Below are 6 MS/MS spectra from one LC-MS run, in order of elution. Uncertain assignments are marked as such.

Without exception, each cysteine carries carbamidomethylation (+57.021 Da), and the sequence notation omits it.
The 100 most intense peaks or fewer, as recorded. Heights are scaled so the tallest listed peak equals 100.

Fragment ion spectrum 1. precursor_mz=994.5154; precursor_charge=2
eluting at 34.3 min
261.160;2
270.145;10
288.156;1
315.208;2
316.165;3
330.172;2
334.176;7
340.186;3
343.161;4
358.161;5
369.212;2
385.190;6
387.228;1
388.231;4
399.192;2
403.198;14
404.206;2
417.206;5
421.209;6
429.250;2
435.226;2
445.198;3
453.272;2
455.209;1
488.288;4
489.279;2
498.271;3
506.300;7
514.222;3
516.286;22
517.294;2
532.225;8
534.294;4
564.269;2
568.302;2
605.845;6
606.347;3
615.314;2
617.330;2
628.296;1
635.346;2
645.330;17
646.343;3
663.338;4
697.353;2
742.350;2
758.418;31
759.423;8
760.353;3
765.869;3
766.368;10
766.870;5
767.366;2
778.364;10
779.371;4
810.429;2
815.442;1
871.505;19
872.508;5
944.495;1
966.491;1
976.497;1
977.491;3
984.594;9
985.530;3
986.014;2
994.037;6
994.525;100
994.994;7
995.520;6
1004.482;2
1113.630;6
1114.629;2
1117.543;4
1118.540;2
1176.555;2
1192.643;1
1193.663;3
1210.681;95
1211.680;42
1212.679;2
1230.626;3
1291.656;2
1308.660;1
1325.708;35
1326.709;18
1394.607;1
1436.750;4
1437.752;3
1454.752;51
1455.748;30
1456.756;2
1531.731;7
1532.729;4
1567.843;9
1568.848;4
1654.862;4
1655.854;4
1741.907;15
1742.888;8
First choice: no reliable match

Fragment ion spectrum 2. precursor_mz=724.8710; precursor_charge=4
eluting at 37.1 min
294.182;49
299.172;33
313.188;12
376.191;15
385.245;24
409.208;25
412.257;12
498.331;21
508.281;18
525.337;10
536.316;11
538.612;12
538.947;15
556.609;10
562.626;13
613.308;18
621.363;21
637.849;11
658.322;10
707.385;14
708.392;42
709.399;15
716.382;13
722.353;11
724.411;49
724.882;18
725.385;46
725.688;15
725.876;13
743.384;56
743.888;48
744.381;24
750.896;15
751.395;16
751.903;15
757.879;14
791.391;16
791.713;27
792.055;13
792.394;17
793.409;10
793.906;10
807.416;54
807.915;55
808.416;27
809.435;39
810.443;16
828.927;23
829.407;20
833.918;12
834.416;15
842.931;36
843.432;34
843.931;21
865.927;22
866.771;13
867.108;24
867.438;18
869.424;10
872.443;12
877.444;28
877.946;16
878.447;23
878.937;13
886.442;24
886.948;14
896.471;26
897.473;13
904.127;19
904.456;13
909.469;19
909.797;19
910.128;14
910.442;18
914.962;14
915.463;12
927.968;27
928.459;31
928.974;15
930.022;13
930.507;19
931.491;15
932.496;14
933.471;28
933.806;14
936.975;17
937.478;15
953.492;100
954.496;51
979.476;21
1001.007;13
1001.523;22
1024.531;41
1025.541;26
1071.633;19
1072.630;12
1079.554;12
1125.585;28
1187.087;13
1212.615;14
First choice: not identified

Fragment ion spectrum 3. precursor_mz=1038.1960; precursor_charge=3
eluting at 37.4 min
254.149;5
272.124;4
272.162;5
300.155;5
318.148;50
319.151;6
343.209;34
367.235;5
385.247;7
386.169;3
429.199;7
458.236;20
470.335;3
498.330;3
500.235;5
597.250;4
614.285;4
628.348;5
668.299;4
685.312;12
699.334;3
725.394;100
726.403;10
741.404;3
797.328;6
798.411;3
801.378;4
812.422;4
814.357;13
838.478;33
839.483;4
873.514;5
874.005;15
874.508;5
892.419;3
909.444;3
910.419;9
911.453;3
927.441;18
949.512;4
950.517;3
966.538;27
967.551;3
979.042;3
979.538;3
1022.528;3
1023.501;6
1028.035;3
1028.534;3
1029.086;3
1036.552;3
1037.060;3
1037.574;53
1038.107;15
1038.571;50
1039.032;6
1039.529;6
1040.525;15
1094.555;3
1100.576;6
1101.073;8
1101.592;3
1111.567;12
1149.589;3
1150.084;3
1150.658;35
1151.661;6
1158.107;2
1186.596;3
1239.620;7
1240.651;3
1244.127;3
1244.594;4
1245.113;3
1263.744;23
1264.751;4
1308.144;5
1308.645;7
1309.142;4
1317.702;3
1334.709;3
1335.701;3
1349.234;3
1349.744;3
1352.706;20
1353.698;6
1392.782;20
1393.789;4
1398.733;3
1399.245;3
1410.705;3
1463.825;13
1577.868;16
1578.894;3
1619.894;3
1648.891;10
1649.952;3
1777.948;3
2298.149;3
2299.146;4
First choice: no reliable match
Some peaks fit a peptide that may have been co-isolated: DIAEANAELLAQLPGIDPAR [z=2] - b3 300.155, y3 343.209, b4 429.199, y4 458.236, b5 500.235, b7 685.312, y7 725.394, b8 814.357, y8 838.478, b9 927.441, y9 966.538, y10 1037.574, b10 1040.525, b11 1111.567, y11 1150.658, b12 1239.620, y12 1263.744, b13 1352.706, y13 1392.782, y14 1463.825, y15 1577.868, y16 1648.891, y17 1777.948

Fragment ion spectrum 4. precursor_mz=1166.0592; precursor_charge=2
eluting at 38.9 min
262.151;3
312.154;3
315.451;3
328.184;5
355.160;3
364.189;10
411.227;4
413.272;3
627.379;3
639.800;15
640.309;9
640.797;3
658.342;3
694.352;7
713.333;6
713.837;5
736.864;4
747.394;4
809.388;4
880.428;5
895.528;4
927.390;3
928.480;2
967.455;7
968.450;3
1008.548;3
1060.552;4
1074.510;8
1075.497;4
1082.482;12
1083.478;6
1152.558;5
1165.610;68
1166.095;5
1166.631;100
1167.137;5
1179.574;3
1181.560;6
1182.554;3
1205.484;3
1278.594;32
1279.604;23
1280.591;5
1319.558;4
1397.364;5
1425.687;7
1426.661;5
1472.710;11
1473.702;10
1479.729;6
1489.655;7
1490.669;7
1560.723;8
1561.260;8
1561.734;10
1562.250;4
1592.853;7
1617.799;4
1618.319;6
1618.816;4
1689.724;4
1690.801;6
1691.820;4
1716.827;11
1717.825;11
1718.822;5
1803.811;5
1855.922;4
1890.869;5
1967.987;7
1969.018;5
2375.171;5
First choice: none found

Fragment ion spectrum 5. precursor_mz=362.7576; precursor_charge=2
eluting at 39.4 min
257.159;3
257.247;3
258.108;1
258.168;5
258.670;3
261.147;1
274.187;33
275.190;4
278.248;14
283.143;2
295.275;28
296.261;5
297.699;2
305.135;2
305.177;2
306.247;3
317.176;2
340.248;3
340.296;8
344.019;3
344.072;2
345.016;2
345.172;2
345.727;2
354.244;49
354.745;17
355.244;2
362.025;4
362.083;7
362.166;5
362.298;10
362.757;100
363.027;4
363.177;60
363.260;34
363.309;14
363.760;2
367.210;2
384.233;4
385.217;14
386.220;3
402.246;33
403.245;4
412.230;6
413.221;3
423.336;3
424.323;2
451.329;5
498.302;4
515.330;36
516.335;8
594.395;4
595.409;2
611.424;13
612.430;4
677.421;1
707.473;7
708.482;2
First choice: no reliable match

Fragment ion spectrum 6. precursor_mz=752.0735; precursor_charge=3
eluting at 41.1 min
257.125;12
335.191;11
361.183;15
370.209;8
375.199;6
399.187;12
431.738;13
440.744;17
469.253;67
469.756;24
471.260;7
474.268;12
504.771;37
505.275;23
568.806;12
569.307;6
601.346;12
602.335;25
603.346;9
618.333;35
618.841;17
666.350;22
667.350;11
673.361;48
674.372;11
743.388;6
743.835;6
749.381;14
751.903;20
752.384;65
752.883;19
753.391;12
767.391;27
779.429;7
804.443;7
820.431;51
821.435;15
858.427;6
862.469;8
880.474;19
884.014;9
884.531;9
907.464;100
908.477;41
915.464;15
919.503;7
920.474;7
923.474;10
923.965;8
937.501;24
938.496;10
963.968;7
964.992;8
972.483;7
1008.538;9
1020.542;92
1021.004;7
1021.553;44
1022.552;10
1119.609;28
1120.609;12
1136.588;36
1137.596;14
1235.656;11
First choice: unknown

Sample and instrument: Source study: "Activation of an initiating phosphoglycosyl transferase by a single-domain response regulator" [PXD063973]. This sample is of Myxococcus xanthus DK 1622 origin. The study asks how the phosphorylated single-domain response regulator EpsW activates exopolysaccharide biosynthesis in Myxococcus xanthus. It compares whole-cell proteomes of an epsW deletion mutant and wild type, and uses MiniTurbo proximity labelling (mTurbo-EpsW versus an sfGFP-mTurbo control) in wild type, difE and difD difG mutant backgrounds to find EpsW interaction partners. Sample details: strain: DK1622 background; material: cells. The proteins were cleaved with trypsin. MS2 spectra: HCD, acquired on Orbitrap Exploris 480.